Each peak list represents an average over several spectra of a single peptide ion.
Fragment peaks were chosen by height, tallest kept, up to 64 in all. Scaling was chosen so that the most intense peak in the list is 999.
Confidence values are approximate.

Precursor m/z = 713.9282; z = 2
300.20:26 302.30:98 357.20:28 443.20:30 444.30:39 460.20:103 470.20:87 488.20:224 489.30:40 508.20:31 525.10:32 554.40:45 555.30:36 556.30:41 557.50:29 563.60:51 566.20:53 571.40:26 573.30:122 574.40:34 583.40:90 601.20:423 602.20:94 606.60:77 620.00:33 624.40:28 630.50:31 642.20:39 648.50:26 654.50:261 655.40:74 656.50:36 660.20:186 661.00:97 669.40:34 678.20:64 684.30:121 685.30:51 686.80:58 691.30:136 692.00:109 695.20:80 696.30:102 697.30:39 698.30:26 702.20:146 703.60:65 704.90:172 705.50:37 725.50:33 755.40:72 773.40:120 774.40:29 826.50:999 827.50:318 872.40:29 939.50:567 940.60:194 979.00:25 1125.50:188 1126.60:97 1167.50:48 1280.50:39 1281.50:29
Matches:
1) MGLWITAPIALLK (99%)
Chemical formula: C69H115N15O15S; Species: Rattus norvegicus; Order not fixed by the main ion series: P8-I9, A10-L11, L12-K13
Assigned peaks: 826.50 y8; 939.50 y9; 601.20 b5; 827.50 y8 iso1; 654.50 y6; 488.20 b4; 940.60 y9 iso1; 1125.50 y10; 704.90 prec-H2O 2+; 702.20 b6; 573.30 a5; 684.30 b6-H2O; 773.40 b7; 460.20 a4; 302.30 b3; 1126.60 y10 iso1; 602.20 b5 iso1; 583.40 b5-H2O; 470.20 b4-H2O; 655.40 y6 iso1; 755.40 b7-H2O; 685.30 b6-H2O iso1; 1167.50 b11; 489.30 b4 iso1; 444.30 y4; 725.50 y7; 620.00 y11 2+; 774.40 b7 iso1; 648.50 y12 2+

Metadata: The analysed material came from Rattus norvegicus. Tandem mass spectra were obtained by CID. Fragment masses are of low resolution, good to about 0.5 m/z.